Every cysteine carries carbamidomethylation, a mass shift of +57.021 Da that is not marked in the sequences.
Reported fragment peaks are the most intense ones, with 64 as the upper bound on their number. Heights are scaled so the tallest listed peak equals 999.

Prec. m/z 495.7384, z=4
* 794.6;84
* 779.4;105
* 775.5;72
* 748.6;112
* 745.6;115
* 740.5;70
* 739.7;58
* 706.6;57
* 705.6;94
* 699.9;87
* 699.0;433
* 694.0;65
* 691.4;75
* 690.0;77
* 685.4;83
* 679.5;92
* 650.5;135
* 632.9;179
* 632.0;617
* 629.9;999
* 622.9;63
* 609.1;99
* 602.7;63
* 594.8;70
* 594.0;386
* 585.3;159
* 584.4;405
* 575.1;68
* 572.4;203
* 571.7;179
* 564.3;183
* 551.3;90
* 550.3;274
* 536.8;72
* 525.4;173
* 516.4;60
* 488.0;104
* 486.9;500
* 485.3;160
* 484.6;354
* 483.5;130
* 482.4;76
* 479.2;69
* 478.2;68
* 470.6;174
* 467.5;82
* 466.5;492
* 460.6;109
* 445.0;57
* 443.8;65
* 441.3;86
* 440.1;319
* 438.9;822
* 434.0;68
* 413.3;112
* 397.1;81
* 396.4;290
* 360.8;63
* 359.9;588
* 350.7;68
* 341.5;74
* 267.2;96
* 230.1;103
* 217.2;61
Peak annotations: 413.3 y3, 359.9 y6++, 525.4 y9++, 594.0 y10++, 650.5 y11++, 699.0 y12++, 748.6 y13++, 572.4 y15+++, 267.2 b2, 485.3 b4, 584.4 b5, 794.6 b7, 466.5 b8++, 632.0 b11++, 705.6 b12++, 585.3 b5 M+1
Matches:
  HEFAVPLHDTDFSAHTR (very strong, 99%)
Mods: none | Elemental formula: C88H126N26O27 | Theoretical neutral mass: 1978.9286 Da | Share of listed intensity explained: 37% | Bond coverage: 9 of 16 | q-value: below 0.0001 | Observed mass: 1978.924 Da

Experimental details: Sample: Magallana gigas. Sample conditions: material: gill mitochondria; extract: phosphoprotein-enriched mitochondrial proteins. The protease used was trypsin. Fragment m/z values are accurate only to about 0.5.